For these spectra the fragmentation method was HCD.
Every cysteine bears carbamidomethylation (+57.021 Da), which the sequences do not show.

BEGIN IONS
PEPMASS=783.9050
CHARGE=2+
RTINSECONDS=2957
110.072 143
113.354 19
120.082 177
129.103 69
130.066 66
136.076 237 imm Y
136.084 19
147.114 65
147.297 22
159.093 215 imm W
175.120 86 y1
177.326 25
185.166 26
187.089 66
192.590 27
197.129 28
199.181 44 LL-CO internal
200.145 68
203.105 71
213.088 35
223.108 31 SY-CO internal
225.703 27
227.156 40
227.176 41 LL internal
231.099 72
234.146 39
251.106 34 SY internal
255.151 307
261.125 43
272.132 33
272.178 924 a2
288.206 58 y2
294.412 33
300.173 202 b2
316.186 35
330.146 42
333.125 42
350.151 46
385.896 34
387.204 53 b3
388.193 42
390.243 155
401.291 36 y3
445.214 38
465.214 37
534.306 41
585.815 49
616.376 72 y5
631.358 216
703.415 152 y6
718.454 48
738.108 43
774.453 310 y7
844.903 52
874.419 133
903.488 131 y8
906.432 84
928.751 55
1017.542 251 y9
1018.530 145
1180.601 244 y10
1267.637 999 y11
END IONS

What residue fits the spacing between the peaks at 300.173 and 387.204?
That is a gap of 87.031, so it matches serine (S) (residue mass 87.032).

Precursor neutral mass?
The value is 1565.795 Da, the product of (m/z − 1.00728) and 2.

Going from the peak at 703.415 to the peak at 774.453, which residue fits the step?
The residue mass of alanine (A) is 71.037, which matches the gap of 71.038.

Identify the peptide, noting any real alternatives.
1. WISYNEASSQLLR [confident]

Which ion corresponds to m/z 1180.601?
The ion observed at m/z 1180.601 is y10. It represents the last 10 residues (YNEASSQLLR), charge 1+.

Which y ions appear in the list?
y1, y2, y3, y5, y6, y7, y8, y9, y10 and y11.